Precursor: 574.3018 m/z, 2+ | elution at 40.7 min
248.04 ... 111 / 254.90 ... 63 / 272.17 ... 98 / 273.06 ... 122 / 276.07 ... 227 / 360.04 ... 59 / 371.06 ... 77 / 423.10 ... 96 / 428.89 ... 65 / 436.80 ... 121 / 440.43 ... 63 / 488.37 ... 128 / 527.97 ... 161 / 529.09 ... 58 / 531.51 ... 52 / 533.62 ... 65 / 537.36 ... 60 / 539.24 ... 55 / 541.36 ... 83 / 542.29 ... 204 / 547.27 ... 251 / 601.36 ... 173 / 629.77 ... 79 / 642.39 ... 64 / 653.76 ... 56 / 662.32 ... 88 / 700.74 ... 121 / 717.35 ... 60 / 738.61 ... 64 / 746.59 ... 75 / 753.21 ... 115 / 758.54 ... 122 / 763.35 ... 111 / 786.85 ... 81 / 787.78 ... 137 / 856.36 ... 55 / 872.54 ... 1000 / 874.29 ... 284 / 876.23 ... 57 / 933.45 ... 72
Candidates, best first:
1. [Carbamidomethyl]-M[Oxidation]APLYNLPR (prob. 35%)
Observed mass: 1146.589 Da
Fragment matches:
248.04 ... 111 = a2 / 254.90 ... 63 = unassigned / 272.17 ... 98 = y2 / 273.06 ... 122 = unassigned / 276.07 ... 227 = b2 / 360.04 ... 59 = unassigned / 371.06 ... 77 = unassigned / 423.10 ... 96 = unassigned / 428.89 ... 65 = unassigned / 436.80 ... 121 = y7++ / 440.43 ... 63 = unassigned / 488.37 ... 128 = unassigned / 527.97 ... 161 = unassigned / 529.09 ... 58 = unassigned / 531.51 ... 52 = unassigned / 533.62 ... 65 = unassigned / 537.36 ... 60 = unassigned / 539.24 ... 55 = unassigned / 541.36 ... 83 = unassigned / 542.29 ... 204 = unassigned / 547.27 ... 251 = unassigned / 601.36 ... 173 = unassigned / 629.77 ... 79 = unassigned / 642.39 ... 64 = unassigned / 653.76 ... 56 = unassigned / 662.32 ... 88 = y5 / 700.74 ... 121 = unassigned / 717.35 ... 60 = unassigned / 738.61 ... 64 = unassigned / 746.59 ... 75 = unassigned / 753.21 ... 115 = unassigned / 758.54 ... 122 = unassigned / 763.35 ... 111 = b6 / 786.85 ... 81 = unassigned / 787.78 ... 137 = unassigned / 856.36 ... 55 = unassigned / 872.54 ... 1000 = y7 / 874.29 ... 284 = unassigned / 876.23 ... 57 = unassigned / 933.45 ... 72 = unassigned

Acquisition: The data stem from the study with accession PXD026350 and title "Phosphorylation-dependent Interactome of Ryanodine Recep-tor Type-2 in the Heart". The sample was prepared from Mus musculus. Sample conditions: material: heart ventricle lysate. The protein sample was treated with trypsin for digestion. These are CID spectra acquired on LTQ Orbitrap Discovery. Low-resolution MS/MS; allow 0.5 m/z on fragment masses.